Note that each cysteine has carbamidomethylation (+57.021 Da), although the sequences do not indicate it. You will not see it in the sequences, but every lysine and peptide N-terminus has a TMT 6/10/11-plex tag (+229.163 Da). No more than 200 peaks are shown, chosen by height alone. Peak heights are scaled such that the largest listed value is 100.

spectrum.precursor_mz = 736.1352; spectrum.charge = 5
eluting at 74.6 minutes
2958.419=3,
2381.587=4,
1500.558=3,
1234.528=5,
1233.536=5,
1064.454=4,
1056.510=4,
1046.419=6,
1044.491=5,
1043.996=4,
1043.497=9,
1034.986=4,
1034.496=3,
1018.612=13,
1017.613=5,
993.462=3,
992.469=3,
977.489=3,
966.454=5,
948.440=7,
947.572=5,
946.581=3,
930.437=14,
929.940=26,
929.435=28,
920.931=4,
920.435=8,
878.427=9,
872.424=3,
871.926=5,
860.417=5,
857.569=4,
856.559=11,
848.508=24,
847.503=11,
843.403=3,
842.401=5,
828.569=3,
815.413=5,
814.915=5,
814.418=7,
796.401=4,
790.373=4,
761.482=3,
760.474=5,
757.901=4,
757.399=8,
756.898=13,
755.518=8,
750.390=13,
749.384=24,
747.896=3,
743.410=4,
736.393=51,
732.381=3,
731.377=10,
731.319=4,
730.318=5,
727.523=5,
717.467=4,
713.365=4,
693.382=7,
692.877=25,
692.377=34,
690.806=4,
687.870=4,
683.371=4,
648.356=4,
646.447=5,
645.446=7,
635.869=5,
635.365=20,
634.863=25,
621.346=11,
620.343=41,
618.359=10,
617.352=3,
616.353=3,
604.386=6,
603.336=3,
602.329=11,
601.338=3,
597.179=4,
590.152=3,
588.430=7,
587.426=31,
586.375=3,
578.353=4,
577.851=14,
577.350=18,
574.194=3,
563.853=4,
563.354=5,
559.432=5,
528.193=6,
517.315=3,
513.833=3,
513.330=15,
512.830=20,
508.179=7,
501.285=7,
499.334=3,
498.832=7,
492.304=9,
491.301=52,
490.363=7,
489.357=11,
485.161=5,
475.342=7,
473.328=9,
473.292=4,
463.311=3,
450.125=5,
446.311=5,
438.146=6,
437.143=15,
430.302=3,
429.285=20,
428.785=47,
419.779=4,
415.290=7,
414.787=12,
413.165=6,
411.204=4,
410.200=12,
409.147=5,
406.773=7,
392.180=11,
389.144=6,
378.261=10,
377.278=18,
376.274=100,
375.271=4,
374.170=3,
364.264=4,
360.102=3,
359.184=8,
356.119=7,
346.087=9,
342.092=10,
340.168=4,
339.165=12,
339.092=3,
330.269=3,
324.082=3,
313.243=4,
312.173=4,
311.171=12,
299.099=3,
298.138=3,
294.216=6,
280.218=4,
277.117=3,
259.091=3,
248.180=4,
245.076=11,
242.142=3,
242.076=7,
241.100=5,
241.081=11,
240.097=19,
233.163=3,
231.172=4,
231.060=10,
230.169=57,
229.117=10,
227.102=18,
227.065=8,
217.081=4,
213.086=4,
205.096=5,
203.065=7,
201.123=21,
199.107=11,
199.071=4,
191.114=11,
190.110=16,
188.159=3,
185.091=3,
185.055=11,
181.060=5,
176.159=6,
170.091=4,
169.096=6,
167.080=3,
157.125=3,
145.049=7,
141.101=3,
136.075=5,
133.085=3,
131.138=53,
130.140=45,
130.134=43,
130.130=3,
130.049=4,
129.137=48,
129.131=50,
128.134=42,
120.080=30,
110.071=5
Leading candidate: KPATPAEDDEDDDIDLFGS[Phospho]DNEEEDK 0.99
Mods: phosphorylation on S19; Elemental formula: C143[13C]12H238N32[15N]3O65P; Theoretical neutral mass: 3675.6445 Da; Error: -1.3 ppm; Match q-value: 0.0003; Measured neutral mass: 3675.640 Da; Residues whose order the peaks leave open: P2-A3, P5-A6, I14-D15, L16-D20
Explained peaks: 120.080: Imm-F, 128.134: reporter ion, 129.131: reporter ion, 129.137: reporter ion, 130.130: reporter ion, 130.134: reporter ion, 130.140: reporter ion, 131.138: reporter ion, 141.101: PA-CO internal, 169.096: PA internal, 199.107: TP internal, 201.123: DI-CO internal, 203.065: DD-CO internal, 205.096: FG internal, 217.081: ED-CO internal, 227.065: ED-H2O internal, 229.117: DI internal, 230.169: intact tag, 231.060: DD internal, 231.172: intact tag isotope, 241.081: EE-H2O internal, 245.076: ED internal, 259.091: EE internal, 294.216: b1(2+), 298.138: PAE internal, 342.092: EDD-H2O internal, 346.087: DDD internal, 360.102: EDD internal, 376.274: y1, 377.278: y1 isotope, 378.261: b3(2+), 413.165: PAED internal, 419.779: b4-H2O(2+), 428.785: b4(2+), 429.285: b4(2+) isotope, 473.292: y2-H2O, 491.301: y2, 492.304: y2 isotope, 512.830: b6(2+), 513.330: b6(2+) isotope, 513.833: b6(2+) 2nd isotope, 528.193: PAEDD internal, 559.432: a1, 577.350: b7(2+), 577.851: b7(2+) isotope, 578.353: b7(2+) 2nd isotope, 587.426: b1, 588.430: b1 isotope, 602.329: y3-H2O, 603.336: y3-H2O isotope, 620.343: y3, 621.346: y3 isotope, 634.863: b8(2+), 635.365: b8(2+) isotope, 635.869: b8(2+) 2nd isotope, 683.371: b9-H2O(2+), 690.806: y10-H3PO4(2+), 692.377: b9(2+), 692.877: b9(2+) isotope, 693.382: b9(2+) 2nd isotope, 727.523: a3, 731.377: y4-H2O, 732.381: y4-H2O isotope, 747.896: b10-H2O(2+), 749.384: y4, 750.390: y4 isotope, 755.518: b3, 756.898: b10(2+), 757.399: b10(2+) isotope, 757.901: b10(2+) 2nd isotope, 814.418: b11(2+), 814.915: b11(2+) isotope, 815.413: b11(2+) 2nd isotope, 828.569: a4, 856.559: b4, 857.569: b4 isotope, 860.417: y5-H2O, 871.926: b12(2+), 872.424: b12(2+) isotope, 878.427: y5, 920.435: b13-H2O(2+), 920.931: b13-H2O(2+) isotope, 929.435: b13(2+), 929.940: b13(2+) isotope, 930.437: b13(2+) 2nd isotope, 992.469: y6, 1034.496: b15-H2O(2+), 1034.986: b15-NH3(2+), 1043.497: b15(2+), 1043.996: b15(2+) isotope, 1044.491: b15(2+) 2nd isotope, 1233.536: y9-H3PO4

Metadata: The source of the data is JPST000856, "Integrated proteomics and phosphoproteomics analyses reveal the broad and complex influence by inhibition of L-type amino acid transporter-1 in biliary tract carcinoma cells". Sample from Homo sapiens. Proteolysis was carried out with trypsin. Acquired on Q Exactive.